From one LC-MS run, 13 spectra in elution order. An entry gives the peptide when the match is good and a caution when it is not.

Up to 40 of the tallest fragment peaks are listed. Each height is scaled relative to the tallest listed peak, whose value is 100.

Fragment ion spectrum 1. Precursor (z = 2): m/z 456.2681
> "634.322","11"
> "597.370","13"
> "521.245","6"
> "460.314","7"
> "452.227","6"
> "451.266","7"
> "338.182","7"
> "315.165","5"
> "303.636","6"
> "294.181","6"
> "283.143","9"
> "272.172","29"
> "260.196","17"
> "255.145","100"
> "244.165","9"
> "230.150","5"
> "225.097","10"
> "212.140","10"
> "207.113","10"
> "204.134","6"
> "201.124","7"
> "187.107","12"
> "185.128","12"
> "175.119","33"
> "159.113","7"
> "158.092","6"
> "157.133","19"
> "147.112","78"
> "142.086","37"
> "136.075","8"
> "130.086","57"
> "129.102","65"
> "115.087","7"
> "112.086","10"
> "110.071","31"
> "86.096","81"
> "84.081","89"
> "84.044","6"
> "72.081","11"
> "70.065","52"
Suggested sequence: K[Carboxymethyl]QHSLLK
Confidence: 0.55
Peak labels:
> "634.322","11" = ?
> "597.370","13" = y5+
> "521.245","6" = b4-H2O+
> "460.314","7" = y4+
> "452.227","6" = b3+
> "451.266","7" = internal-HSLL
> "338.182","7" = internal-HSL
> "315.165","5" = b2+
> "303.636","6" = ?
> "294.181","6" = ?
> "283.143","9" = ?
> "272.172","29" = ?
> "260.196","17" = y2+
> "255.145","100" = ?
> "244.165","9" = ?
> "230.150","5" = ?
> "225.097","10" = ?
> "212.140","10" = ?
> "207.113","10" = ?
> "204.134","6" = ?
> "201.124","7" = ?
> "187.107","12" = ?
> "185.128","12" = ?
> "175.119","33" = ?
> "159.113","7" = a1+
> "158.092","6" = ?
> "157.133","19" = ?
> "147.112","78" = y1+
> "142.086","37" = ?
> "136.075","8" = ?
> "130.086","57" = y1-NH3+
> "129.102","65" = y1-H2O+
> "115.087","7" = ?
> "112.086","10" = ?
> "110.071","31" = H immonium
> "86.096","81" = L/I immonium
> "84.081","89" = K-NH3 immonium
> "84.044","6" = Q-NH3 immonium
> "72.081","11" = ?
> "70.065","52" = ?

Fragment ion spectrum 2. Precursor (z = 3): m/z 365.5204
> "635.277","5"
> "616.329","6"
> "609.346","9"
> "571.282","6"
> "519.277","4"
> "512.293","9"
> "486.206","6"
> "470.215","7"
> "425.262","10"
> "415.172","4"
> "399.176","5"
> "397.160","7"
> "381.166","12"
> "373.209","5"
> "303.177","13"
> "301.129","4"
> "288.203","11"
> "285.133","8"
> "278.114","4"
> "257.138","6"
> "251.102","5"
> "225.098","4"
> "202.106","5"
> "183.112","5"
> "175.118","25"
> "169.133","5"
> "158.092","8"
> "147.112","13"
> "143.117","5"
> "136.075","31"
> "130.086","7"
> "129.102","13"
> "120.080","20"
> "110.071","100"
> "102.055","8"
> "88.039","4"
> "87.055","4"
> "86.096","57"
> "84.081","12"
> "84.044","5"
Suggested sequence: H[Oxidation]FNAPSHIR
Confidence: 0.65
Peak labels:
> "635.277","5" = ?
> "616.329","6" = ?
> "609.346","9" = y5+
> "571.282","6" = ?
> "519.277","4" = ?
> "512.293","9" = y4+
> "486.206","6" = b4+
> "470.215","7" = ?
> "425.262","10" = y3+
> "415.172","4" = b3+
> "399.176","5" = ?
> "397.160","7" = b3-H2O+
> "381.166","12" = ?
> "373.209","5" = ?
> "303.177","13" = ?
> "301.129","4" = b2+
> "288.203","11" = y2+
> "285.133","8" = ?
> "278.114","4" = ?
> "257.138","6" = ?
> "251.102","5" = ?
> "225.098","4" = internal-SH
> "202.106","5" = ?
> "183.112","5" = ?
> "175.118","25" = y1+
> "169.133","5" = ?
> "158.092","8" = y1-NH3+
> "147.112","13" = ?
> "143.117","5" = ?
> "136.075","31" = ?
> "130.086","7" = ?
> "129.102","13" = ?
> "120.080","20" = F immonium
> "110.071","100" = H immonium
> "102.055","8" = ?
> "88.039","4" = ?
> "87.055","4" = N immonium
> "86.096","57" = L/I immonium
> "84.081","12" = ?
> "84.044","5" = ?

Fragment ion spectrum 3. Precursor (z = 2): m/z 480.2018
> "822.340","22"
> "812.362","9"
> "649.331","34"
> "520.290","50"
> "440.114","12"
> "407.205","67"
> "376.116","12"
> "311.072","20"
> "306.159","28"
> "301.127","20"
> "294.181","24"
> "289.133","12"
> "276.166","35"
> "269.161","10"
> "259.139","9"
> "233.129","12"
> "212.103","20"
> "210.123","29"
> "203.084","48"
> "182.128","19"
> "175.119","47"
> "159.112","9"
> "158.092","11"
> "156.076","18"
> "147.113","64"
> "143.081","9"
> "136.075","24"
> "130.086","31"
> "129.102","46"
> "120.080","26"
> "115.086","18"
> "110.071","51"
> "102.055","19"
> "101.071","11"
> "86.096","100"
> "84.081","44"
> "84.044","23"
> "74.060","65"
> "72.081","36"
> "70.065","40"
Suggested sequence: M[Oxidation]M[Dioxidation]EIMTR
Confidence: 0.90
Formula: C36H66N10O14S3
Backbone bonds with an ion: 6 of 6
Residues whose order the peaks leave open: none
Peak labels:
> "822.340","22" = ?
> "812.362","9" = y6+
> "649.331","34" = y5+
> "520.290","50" = y4+
> "440.114","12" = b3+
> "407.205","67" = y3+
> "376.116","12" = b3-CH4SO+
> "311.072","20" = b2+
> "306.159","28" = ?
> "301.127","20" = ?
> "294.181","24" = ?
> "289.133","12" = ?
> "276.166","35" = y2+
> "269.161","10" = ?
> "259.139","9" = y2-NH3+
> "233.129","12" = ?
> "212.103","20" = ?
> "210.123","29" = ?
> "203.084","48" = ?
> "182.128","19" = ?
> "175.119","47" = y1+
> "159.112","9" = ?
> "158.092","11" = y1-NH3+
> "156.076","18" = ?
> "147.113","64" = ?
> "143.081","9" = ?
> "136.075","24" = ?
> "130.086","31" = ?
> "129.102","46" = ?
> "120.080","26" = ?
> "115.086","18" = ?
> "110.071","51" = ?
> "102.055","19" = E immonium
> "101.071","11" = ?
> "86.096","100" = L/I immonium
> "84.081","44" = ?
> "84.044","23" = E-H2O immonium
> "74.060","65" = T immonium
> "72.081","36" = ?
> "70.065","40" = ?

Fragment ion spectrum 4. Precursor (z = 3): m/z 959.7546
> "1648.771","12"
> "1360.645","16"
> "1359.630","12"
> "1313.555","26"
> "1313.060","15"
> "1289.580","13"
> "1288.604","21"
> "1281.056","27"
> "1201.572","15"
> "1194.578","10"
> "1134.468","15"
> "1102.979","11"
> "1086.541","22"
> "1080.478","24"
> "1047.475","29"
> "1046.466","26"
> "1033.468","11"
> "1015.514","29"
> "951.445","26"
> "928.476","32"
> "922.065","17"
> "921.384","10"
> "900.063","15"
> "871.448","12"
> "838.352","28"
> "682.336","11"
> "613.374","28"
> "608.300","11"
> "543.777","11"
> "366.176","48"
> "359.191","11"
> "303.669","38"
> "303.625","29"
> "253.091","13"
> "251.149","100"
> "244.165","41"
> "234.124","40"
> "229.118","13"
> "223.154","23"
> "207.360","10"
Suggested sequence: IHDLEDDLEM[Oxidation]SSDASDASGEEGGRVPK picked at isotope +2
Confidence: 0.99
Formula: C115H183N33O51S
Backbone bonds with an ion: 17 of 26
Residues whose order the peaks leave open: L4-E5, S11-D13, G22-V25, P26-K27
Peak labels:
> "1648.771","12" = y17+
> "1360.645","16" = y14+ isotope
> "1359.630","12" = y14+
> "1313.555","26" = y25++ isotope
> "1313.060","15" = y25++
> "1289.580","13" = ?
> "1288.604","21" = y13+
> "1281.056","27" = y25-CH4SO++
> "1201.572","15" = y12+
> "1194.578","10" = ?
> "1134.468","15" = y22++
> "1102.979","11" = ?
> "1086.541","22" = y11+
> "1080.478","24" = b9+
> "1047.475","29" = ?
> "1046.466","26" = ?
> "1033.468","11" = ?
> "1015.514","29" = y10+
> "951.445","26" = b8+
> "928.476","32" = y9+
> "922.065","17" = ?
> "921.384","10" = y26+++
> "900.063","15" = ?
> "871.448","12" = y8+
> "838.352","28" = b7+
> "682.336","11" = ?
> "613.374","28" = y6+
> "608.300","11" = b5+
> "543.777","11" = y11++
> "366.176","48" = b3+
> "359.191","11" = ?
> "303.669","38" = ?
> "303.625","29" = ?
> "253.091","13" = internal-HD
> "251.149","100" = b2+
> "244.165","41" = y2+
> "234.124","40" = ?
> "229.118","13" = internal-DL
> "223.154","23" = a2+
> "207.360","10" = ?

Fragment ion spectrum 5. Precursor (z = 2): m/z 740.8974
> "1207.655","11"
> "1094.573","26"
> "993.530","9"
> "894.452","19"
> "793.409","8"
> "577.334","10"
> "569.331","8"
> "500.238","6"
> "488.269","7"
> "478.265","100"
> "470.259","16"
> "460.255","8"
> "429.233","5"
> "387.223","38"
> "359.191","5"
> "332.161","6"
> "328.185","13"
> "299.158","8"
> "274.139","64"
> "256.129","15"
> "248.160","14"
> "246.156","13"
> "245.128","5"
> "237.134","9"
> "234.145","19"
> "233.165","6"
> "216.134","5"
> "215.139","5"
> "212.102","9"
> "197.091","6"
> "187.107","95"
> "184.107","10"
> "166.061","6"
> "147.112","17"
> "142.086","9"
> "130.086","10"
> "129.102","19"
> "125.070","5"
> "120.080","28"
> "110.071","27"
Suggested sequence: SK[Carboxymethyl]ITVTSEVPFSK
Confidence: 0.70
Peak labels:
> "1207.655","11" = y11+
> "1094.573","26" = y10+
> "993.530","9" = y9+
> "894.452","19" = y8+
> "793.409","8" = y7+
> "577.334","10" = y5+
> "569.331","8" = b5-H2O+
> "500.238","6" = ?
> "488.269","7" = b4+
> "478.265","100" = y4+
> "470.259","16" = b4-H2O+
> "460.255","8" = y4-H2O+
> "429.233","5" = ?
> "387.223","38" = b3+
> "359.191","5" = ?
> "332.161","6" = internal-PFS
> "328.185","13" = ?
> "299.158","8" = ?
> "274.139","64" = b2+
> "256.129","15" = b2-H2O+
> "248.160","14" = ?
> "246.156","13" = ?
> "245.128","5" = internal-PF
> "237.134","9" = ?
> "234.145","19" = y2+
> "233.165","6" = ?
> "216.134","5" = y2-H2O+
> "215.139","5" = internal-IT
> "212.102","9" = ?
> "197.091","6" = ?
> "187.107","95" = ?
> "184.107","10" = ?
> "166.061","6" = ?
> "147.112","17" = y1+
> "142.086","9" = ?
> "130.086","10" = y1-NH3+
> "129.102","19" = y1-H2O+
> "125.070","5" = ?
> "120.080","28" = F immonium
> "110.071","27" = ?

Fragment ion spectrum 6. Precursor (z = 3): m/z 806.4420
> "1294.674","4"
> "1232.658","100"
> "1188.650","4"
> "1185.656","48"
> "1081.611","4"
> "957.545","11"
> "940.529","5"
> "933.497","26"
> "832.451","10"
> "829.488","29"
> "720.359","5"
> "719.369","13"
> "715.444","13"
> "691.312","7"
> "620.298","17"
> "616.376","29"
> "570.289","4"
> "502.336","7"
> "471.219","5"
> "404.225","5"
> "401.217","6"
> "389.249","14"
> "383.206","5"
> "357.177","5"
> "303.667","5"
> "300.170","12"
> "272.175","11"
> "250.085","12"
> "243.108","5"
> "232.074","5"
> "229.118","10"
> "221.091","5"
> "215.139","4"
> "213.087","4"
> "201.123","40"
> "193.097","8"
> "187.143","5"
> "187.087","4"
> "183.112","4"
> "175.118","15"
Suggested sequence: ARVTYGTPSLWARLSVGVTEPR picked at isotope +1
Confidence: 0.90
Formula: C108H174N32O31
Backbone bonds with an ion: 6 of 21
Residues whose order the peaks leave open: A1-S9, L10-W11, A12-R13, L14-T19
Peak labels:
> "1294.674","4" = ?
> "1232.658","100" = b11+
> "1188.650","4" = ?
> "1185.656","48" = ?
> "1081.611","4" = ?
> "957.545","11" = y9+
> "940.529","5" = y9-NH3+
> "933.497","26" = b9+
> "832.451","10" = ?
> "829.488","29" = ?
> "720.359","5" = ?
> "719.369","13" = ?
> "715.444","13" = ?
> "691.312","7" = ?
> "620.298","17" = ?
> "616.376","29" = ?
> "570.289","4" = ?
> "502.336","7" = ?
> "471.219","5" = ?
> "404.225","5" = ?
> "401.217","6" = y3+
> "389.249","14" = ?
> "383.206","5" = y3-H2O+
> "357.177","5" = ?
> "303.667","5" = ?
> "300.170","12" = ?
> "272.175","11" = y2+
> "250.085","12" = ?
> "243.108","5" = ?
> "232.074","5" = ?
> "229.118","10" = ?
> "221.091","5" = ?
> "215.139","4" = ?
> "213.087","4" = ?
> "201.123","40" = ?
> "193.097","8" = ?
> "187.143","5" = ?
> "187.087","4" = ?
> "183.112","4" = ?
> "175.118","15" = y1+

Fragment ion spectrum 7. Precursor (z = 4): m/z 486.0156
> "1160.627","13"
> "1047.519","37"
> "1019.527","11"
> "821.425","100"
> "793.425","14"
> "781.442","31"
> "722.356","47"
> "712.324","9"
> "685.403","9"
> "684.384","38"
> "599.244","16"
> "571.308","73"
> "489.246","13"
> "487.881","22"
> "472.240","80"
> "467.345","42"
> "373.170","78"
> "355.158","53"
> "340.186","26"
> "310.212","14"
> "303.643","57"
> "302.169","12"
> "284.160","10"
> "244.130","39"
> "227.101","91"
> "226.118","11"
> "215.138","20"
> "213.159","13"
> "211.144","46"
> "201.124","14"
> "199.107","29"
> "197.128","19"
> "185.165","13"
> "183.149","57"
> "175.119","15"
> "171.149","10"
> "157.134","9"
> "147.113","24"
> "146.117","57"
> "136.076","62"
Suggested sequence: GHRIEEVPELPLVVED[Dehydrated]K
Confidence: 0.90
Formula: C87H141N23O27
Backbone bonds with an ion: 9 of 16
Residues whose order the peaks leave open: G1-E6, P8-E9, P11-L12
Peak labels:
> "1160.627","13" = ?
> "1047.519","37" = b9+
> "1019.527","11" = a9+
> "821.425","100" = b7+
> "793.425","14" = a7+
> "781.442","31" = y7+
> "722.356","47" = b6+
> "712.324","9" = ?
> "685.403","9" = ?
> "684.384","38" = ?
> "599.244","16" = ?
> "571.308","73" = y5+
> "489.246","13" = ?
> "487.881","22" = ?
> "472.240","80" = y4+
> "467.345","42" = ?
> "373.170","78" = y3+
> "355.158","53" = y3-H2O+
> "340.186","26" = internal-PEL
> "310.212","14" = internal-PLV
> "303.643","57" = ?
> "302.169","12" = ?
> "284.160","10" = ?
> "244.130","39" = y2+
> "227.101","91" = y2-NH3+
> "226.118","11" = y2-H2O+
> "215.138","20" = ?
> "213.159","13" = internal-LV
> "211.144","46" = internal-LP
> "201.124","14" = ?
> "199.107","29" = ?
> "197.128","19" = internal-VP
> "185.165","13" = internal-LV-CO
> "183.149","57" = internal-LP-CO
> "175.119","15" = ?
> "171.149","10" = ?
> "157.134","9" = ?
> "147.113","24" = y1+
> "146.117","57" = ?
> "136.076","62" = ?

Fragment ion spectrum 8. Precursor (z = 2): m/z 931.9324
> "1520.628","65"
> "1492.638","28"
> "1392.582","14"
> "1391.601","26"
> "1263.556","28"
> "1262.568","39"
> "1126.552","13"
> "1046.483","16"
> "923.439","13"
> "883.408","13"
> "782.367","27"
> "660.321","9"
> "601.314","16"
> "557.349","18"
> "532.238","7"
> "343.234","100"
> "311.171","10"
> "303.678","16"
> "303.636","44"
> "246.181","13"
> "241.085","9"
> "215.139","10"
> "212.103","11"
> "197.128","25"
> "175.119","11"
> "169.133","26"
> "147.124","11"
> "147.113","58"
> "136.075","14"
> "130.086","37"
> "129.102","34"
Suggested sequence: no reliable match

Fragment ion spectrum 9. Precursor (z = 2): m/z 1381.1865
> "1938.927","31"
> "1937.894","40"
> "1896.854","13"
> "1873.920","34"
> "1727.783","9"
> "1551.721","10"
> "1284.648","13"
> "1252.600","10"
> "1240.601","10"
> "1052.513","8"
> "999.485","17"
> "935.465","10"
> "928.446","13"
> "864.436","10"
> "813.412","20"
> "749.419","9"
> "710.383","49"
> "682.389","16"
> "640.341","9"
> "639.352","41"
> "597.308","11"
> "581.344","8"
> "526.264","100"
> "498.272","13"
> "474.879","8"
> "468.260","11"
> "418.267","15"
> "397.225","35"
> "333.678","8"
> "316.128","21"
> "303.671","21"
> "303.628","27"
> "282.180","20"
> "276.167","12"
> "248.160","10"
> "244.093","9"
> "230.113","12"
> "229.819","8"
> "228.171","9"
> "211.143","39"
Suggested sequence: AIPLWELPDQEEVQLADTM[Oxidation]FGLTK picked at isotope +1
Confidence: 0.90
Formula: C125H194N28O40S
Backbone bonds with an ion: 10 of 23
Residues whose order the peaks leave open: A1-P3, L4-W5, P8-V13, Q14-L15, T18-F20, G21-L22, T23-K24
Peak labels:
> "1938.927","31" = ?
> "1937.894","40" = y17+
> "1896.854","13" = ?
> "1873.920","34" = y17-CH4SO+
> "1727.783","9" = ?
> "1551.721","10" = ?
> "1284.648","13" = ?
> "1252.600","10" = ?
> "1240.601","10" = y11+
> "1052.513","8" = ?
> "999.485","17" = y9+
> "935.465","10" = ?
> "928.446","13" = y8+
> "864.436","10" = y8-CH4SO+
> "813.412","20" = y7+
> "749.419","9" = y7-CH4SO+
> "710.383","49" = b6+
> "682.389","16" = a6+
> "640.341","9" = ?
> "639.352","41" = internal-PLWEL
> "597.308","11" = ?
> "581.344","8" = b5+
> "526.264","100" = internal-PLWE
> "498.272","13" = ?
> "474.879","8" = ?
> "468.260","11" = ?
> "418.267","15" = y4+
> "397.225","35" = internal-PLW
> "333.678","8" = ?
> "316.128","21" = ?
> "303.671","21" = ?
> "303.628","27" = ?
> "282.180","20" = b3+
> "276.167","12" = ?
> "248.160","10" = y2+
> "244.093","9" = ?
> "230.113","12" = ?
> "229.819","8" = ?
> "228.171","9" = ?
> "211.143","39" = ?

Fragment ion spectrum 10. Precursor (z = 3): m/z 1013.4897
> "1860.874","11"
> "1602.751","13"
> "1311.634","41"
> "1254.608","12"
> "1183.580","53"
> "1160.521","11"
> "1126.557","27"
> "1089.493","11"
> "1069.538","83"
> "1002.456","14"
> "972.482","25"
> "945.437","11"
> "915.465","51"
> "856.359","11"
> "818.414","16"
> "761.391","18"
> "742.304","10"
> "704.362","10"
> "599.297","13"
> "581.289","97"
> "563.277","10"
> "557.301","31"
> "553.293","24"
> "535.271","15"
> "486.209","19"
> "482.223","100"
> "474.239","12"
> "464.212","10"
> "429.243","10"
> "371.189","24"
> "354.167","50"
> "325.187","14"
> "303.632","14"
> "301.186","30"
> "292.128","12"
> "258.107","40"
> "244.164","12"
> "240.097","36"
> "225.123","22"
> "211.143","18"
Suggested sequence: ELEQVC[Carbamidomethyl]N[Ammonia-loss]PIISGLYQGAGGPGPGGFGAQGPK
Confidence: 0.65
Peak labels:
> "1860.874","11" = ?
> "1602.751","13" = y18+
> "1311.634","41" = y16+
> "1254.608","12" = y15+
> "1183.580","53" = y14+
> "1160.521","11" = ?
> "1126.557","27" = y13+
> "1089.493","11" = ?
> "1069.538","83" = y12+
> "1002.456","14" = ?
> "972.482","25" = y11+
> "945.437","11" = ?
> "915.465","51" = y10+
> "856.359","11" = ?
> "818.414","16" = y9+
> "761.391","18" = y8+
> "742.304","10" = b6-NH3+
> "704.362","10" = y7+
> "599.297","13" = b5+
> "581.289","97" = b5-H2O+
> "563.277","10" = ?
> "557.301","31" = y6+
> "553.293","24" = ?
> "535.271","15" = y12++
> "486.209","19" = ?
> "482.223","100" = b4-H2O+
> "474.239","12" = ?
> "464.212","10" = ?
> "429.243","10" = y4+
> "371.189","24" = internal-LEQ
> "354.167","50" = b3-H2O+
> "325.187","14" = ?
> "303.632","14" = ?
> "301.186","30" = y3+
> "292.128","12" = internal-YQ
> "258.107","40" = internal-EQ
> "244.164","12" = y2+
> "240.097","36" = internal-EQ-H2O
> "225.123","22" = b2-H2O+
> "211.143","18" = internal-PI

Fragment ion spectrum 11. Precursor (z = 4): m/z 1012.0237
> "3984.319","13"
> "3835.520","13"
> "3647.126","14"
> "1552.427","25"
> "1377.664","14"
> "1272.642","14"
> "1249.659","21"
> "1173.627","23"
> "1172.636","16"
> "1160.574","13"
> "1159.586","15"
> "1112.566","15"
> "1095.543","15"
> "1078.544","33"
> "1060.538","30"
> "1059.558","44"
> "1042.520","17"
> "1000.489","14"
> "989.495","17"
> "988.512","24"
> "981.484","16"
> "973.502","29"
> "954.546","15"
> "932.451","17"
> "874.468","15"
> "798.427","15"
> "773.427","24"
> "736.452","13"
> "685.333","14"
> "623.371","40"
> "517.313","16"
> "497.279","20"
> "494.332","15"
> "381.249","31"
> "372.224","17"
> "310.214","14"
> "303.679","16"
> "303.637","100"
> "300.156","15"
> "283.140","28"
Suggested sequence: IDAWAQLNSIPGQFTGSTGVQVLTQEQLANTGAQAWIK picked at isotope +3
Confidence: 0.85
Formula: C180H281N49O57
Backbone bonds with an ion: 10 of 37
Residues whose order the peaks leave open: I1-A3, W4-Q6, N8-I10, P11-Q27, G32-Q34, A35-K38
Peak labels:
> "3984.319","13" = ?
> "3835.520","13" = ?
> "3647.126","14" = ?
> "1552.427","25" = ?
> "1377.664","14" = b13-NH3+
> "1272.642","14" = ?
> "1249.659","21" = ?
> "1173.627","23" = ?
> "1172.636","16" = y11+
> "1160.574","13" = ?
> "1159.586","15" = ?
> "1112.566","15" = b10+
> "1095.543","15" = b10-NH3+
> "1078.544","33" = ?
> "1060.538","30" = ?
> "1059.558","44" = y10+
> "1042.520","17" = y10-NH3+
> "1000.489","14" = ?
> "989.495","17" = ?
> "988.512","24" = y9+
> "981.484","16" = b9-H2O+
> "973.502","29" = ?
> "954.546","15" = ?
> "932.451","17" = ?
> "874.468","15" = y8+
> "798.427","15" = b7+
> "773.427","24" = y7+
> "736.452","13" = ?
> "685.333","14" = b6+
> "623.371","40" = ?
> "517.313","16" = y4+
> "497.279","20" = ?
> "494.332","15" = ?
> "381.249","31" = ?
> "372.224","17" = ?
> "310.214","14" = ?
> "303.679","16" = ?
> "303.637","100" = ?
> "300.156","15" = b3+
> "283.140","28" = internal-PGQ

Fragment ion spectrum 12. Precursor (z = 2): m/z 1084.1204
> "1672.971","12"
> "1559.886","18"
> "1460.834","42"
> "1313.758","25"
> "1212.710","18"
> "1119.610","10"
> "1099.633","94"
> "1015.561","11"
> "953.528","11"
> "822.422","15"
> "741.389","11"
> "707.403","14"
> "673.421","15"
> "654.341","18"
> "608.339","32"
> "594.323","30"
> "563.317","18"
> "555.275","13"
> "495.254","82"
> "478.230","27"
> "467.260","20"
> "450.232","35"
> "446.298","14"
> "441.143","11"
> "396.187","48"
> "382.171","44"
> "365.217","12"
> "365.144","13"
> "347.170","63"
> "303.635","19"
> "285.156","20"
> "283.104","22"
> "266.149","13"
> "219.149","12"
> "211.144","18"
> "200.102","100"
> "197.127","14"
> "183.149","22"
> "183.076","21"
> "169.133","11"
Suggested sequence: LNGQ[Ammonia-loss]VLVFTLPLTDQVSVIK
Confidence: 0.60
Close rivals: LN[Ammonia-loss]GQVLVFTLPLTDQVSVIK (0.15)
These differ only in where the modification sits.
Peak labels for the leading candidate:
> "1672.971","12" = y15+
> "1559.886","18" = y14+
> "1460.834","42" = y13+
> "1313.758","25" = y12+
> "1212.710","18" = y11+
> "1119.610","10" = ?
> "1099.633","94" = y10+
> "1015.561","11" = ?
> "953.528","11" = ?
> "822.422","15" = ?
> "741.389","11" = ?
> "707.403","14" = b7+
> "673.421","15" = y6+
> "654.341","18" = internal-PLTDQV
> "608.339","32" = b6+
> "594.323","30" = ?
> "563.317","18" = ?
> "555.275","13" = internal-PLTDQ
> "495.254","82" = b5+
> "478.230","27" = b5-NH3+
> "467.260","20" = a5+
> "450.232","35" = ?
> "446.298","14" = y4+
> "441.143","11" = ?
> "396.187","48" = b4+
> "382.171","44" = internal-NGQ[Ammonia-loss]V
> "365.217","12" = ?
> "365.144","13" = ?
> "347.170","63" = ?
> "303.635","19" = ?
> "285.156","20" = b3+
> "283.104","22" = internal-NGQ[Ammonia-loss]
> "266.149","13" = ?
> "219.149","12" = ?
> "211.144","18" = internal-LP
> "200.102","100" = ?
> "197.127","14" = ?
> "183.149","22" = internal-LP-CO
> "183.076","21" = ?
> "169.133","11" = ?

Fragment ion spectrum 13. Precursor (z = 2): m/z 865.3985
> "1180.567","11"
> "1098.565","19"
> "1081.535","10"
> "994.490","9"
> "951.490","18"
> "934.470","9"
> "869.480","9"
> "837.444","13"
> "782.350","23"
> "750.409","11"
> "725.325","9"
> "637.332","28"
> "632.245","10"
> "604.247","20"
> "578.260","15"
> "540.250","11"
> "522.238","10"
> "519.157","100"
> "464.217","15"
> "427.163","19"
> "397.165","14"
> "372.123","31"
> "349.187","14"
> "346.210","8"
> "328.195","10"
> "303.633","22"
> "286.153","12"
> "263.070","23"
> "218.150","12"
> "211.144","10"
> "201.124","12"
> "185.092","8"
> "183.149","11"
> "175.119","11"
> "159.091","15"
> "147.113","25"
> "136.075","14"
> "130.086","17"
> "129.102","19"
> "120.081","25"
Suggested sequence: C[Pyro-carbamidomethyl]LDM[Oxidation]IFNSIGSFQAK
Confidence: 0.70
Peak labels:
> "1180.567","11" = ?
> "1098.565","19" = y10+
> "1081.535","10" = y10-NH3+
> "994.490","9" = ?
> "951.490","18" = y9+
> "934.470","9" = y9-NH3+
> "869.480","9" = ?
> "837.444","13" = y8+
> "782.350","23" = ?
> "750.409","11" = y7+
> "725.325","9" = ?
> "637.332","28" = y6+
> "632.245","10" = b5+
> "604.247","20" = a5+
> "578.260","15" = ?
> "540.250","11" = ?
> "522.238","10" = internal-M[Oxidation]IFN
> "519.157","100" = b4+
> "464.217","15" = ?
> "427.163","19" = ?
> "397.165","14" = ?
> "372.123","31" = b3+
> "349.187","14" = ?
> "346.210","8" = y3+
> "328.195","10" = ?
> "303.633","22" = ?
> "286.153","12" = ?
> "263.070","23" = internal-DM[Oxidation]
> "218.150","12" = y2+
> "211.144","10" = ?
> "201.124","12" = y2-NH3+
> "185.092","8" = ?
> "183.149","11" = ?
> "175.119","11" = ?
> "159.091","15" = ?
> "147.113","25" = y1+
> "136.075","14" = ?
> "130.086","17" = y1-NH3+
> "129.102","19" = y1-H2O+
> "120.081","25" = F immonium

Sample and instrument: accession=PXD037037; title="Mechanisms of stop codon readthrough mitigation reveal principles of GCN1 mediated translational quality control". Organisms in this study: Caenorhabditis elegans and Homo sapiens. Protease: trypsin. Fragmentation was carried out by HCD, with Q Exactive HF as the instrument.